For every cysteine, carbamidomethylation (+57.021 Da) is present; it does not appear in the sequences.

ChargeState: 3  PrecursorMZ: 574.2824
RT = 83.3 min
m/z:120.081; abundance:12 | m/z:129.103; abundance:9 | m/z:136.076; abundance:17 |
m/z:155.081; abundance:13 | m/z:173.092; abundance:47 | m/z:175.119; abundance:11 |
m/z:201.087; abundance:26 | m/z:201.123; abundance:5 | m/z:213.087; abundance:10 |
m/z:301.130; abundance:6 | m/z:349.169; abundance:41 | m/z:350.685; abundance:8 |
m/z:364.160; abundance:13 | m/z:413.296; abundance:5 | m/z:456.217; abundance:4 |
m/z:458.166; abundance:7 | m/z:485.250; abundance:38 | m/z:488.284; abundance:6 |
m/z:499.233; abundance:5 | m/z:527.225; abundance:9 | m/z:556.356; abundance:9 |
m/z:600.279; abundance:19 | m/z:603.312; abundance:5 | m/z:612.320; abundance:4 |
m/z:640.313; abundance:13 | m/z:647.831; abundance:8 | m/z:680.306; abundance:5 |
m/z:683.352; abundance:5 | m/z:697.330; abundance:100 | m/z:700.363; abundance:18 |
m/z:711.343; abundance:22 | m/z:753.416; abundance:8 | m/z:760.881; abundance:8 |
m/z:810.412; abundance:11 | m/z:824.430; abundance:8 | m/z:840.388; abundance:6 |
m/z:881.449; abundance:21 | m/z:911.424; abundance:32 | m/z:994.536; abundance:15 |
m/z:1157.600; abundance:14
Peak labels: 697.330 [y5], 173.092 [a2], 349.169 [y5++], 485.250 [y3], 911.424 [b8], 201.087 [b2], 711.343 [internal PEHYLA], 881.449 [y7], 600.279 [y4], 136.076 [Imm-Y], 994.536 [y8], 1157.600 [y9], 640.313 [internal PEHYL], 364.160 [internal PEH], 120.081 [Imm-F], 175.119 [y1], 810.412 [y6], 213.087 [internal PD], 527.225 [internal PEHY], 647.831 [y10++], 760.881 [y12++], 840.388 [b7], 301.130 [internal HY], 680.306 [y5-NH3], 456.217 [b8++]
Suggested sequence: AEPEHYLALPDFYR
Probability correct: 0.99
Molecular formula: C81H113N19O23; Theoretical neutral mass: 1719.8257 Da; Precursor mass error: -0.2 ppm; Neutral mass: 1719.825 Da; Order not shown by the fragments: A1-E2, P3-E4, F12-Y13

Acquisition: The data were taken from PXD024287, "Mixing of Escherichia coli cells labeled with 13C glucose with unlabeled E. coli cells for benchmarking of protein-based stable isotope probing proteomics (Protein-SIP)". Origin (species): Escherichia coli. Sample details: strain: K-12; material: cell pellet; medium: M9 minimal medium with glucose. Cleavage enzyme: trypsin. The instrument was Q Exactive Plus, and the fragmentation method was HCD.